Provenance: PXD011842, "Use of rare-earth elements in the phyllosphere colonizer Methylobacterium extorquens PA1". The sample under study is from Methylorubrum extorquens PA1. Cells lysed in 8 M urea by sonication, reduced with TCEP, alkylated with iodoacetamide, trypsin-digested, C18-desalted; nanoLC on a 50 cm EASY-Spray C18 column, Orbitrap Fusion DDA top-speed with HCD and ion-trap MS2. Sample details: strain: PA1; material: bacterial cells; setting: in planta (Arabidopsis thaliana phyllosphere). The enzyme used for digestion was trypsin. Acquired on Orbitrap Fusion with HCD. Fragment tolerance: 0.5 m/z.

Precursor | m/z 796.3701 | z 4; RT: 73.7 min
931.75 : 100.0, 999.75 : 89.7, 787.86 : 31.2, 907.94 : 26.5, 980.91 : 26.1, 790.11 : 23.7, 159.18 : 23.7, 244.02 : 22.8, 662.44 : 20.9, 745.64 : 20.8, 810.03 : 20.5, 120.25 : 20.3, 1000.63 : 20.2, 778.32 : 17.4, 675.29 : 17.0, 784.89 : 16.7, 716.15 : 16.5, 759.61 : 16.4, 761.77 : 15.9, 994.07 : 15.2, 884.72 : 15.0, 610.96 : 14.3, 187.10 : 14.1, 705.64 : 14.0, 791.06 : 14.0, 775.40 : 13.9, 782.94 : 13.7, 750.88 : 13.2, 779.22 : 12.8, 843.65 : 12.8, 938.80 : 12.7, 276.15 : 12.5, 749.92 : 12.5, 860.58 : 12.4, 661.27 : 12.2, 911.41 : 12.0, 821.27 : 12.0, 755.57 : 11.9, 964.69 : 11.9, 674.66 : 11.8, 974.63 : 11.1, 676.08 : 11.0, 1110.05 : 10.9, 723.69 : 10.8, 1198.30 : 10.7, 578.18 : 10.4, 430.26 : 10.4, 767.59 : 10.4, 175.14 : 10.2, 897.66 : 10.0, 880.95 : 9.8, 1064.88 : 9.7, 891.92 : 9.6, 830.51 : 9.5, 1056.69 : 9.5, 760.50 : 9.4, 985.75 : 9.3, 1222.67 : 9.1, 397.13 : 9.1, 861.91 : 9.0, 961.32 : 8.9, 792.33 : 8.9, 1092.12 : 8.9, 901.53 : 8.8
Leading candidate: DAGFAAFREEGGENLTSHATFDALSEHFR, probability 99%
Mods: none
Calculated mass: 3181.4490 Da
Intensity explained: 41%
Source protein: 4-alpha-glucanotransferase (KEC54_15260, A0AAX3W919)
Organism: Methylorubrum extorquens
Peak labels:
931.75 : 100.0 [y(25)+++], 999.75 : 89.7 [y(27)+++], 787.86 : 31.2 [unassigned], 907.94 : 26.5 [y(24)+++], 980.91 : 26.1 [b(19)++], 790.11 : 23.7 [unassigned], 159.18 : 23.7 [unassigned], 244.02 : 22.8 [b(3)], 662.44 : 20.9 [unassigned], 745.64 : 20.8 [unassigned], 810.03 : 20.5 [y(14)++], 120.25 : 20.3 [imm F], 1000.63 : 20.2 [unassigned], 778.32 : 17.4 [unassigned], 675.29 : 17.0 [y(5)], 784.89 : 16.7 [unassigned], 716.15 : 16.5 [unassigned], 759.61 : 16.4 [y(13)++], 761.77 : 15.9 [unassigned], 994.07 : 15.2 [unassigned], 884.72 : 15.0 [unassigned], 610.96 : 14.3 [unassigned], 187.10 : 14.1 [b(2)], 705.64 : 14.0 [unassigned], 791.06 : 14.0 [unassigned], 775.40 : 13.9 [unassigned], 782.94 : 13.7 [b(15)++], 750.88 : 13.2 [unassigned], 779.22 : 12.8 [unassigned], 843.65 : 12.8 [unassigned], 938.80 : 12.7 [unassigned], 276.15 : 12.5 [unassigned], 749.92 : 12.5 [unassigned], 860.58 : 12.4 [unassigned], 661.27 : 12.2 [unassigned], 911.41 : 12.0 [unassigned], 821.27 : 12.0 [unassigned], 755.57 : 11.9 [unassigned], 964.69 : 11.9 [unassigned], 674.66 : 11.8 [unassigned], 974.63 : 11.1 [y(8) or y(26)-H2O+++], 676.08 : 11.0 [unassigned], 1110.05 : 10.9 [unassigned], 723.69 : 10.8 [unassigned], 1198.30 : 10.7 [b(23)++], 578.18 : 10.4 [y(15)+++], 430.26 : 10.4 [y(7)++], 767.59 : 10.4 [unassigned], 175.14 : 10.2 [y(1)], 897.66 : 10.0 [unassigned], 880.95 : 9.8 [unassigned], 1064.88 : 9.7 [unassigned], 891.92 : 9.6 [unassigned], 830.51 : 9.5 [unassigned], 1056.69 : 9.5 [unassigned], 760.50 : 9.4 [unassigned], 985.75 : 9.3 [unassigned], 1222.67 : 9.1 [y(10)], 397.13 : 9.1 [unassigned], 861.91 : 9.0 [unassigned], 961.32 : 8.9 [unassigned], 792.33 : 8.9 [unassigned], 1092.12 : 8.9 [unassigned], 901.53 : 8.8 [unassigned]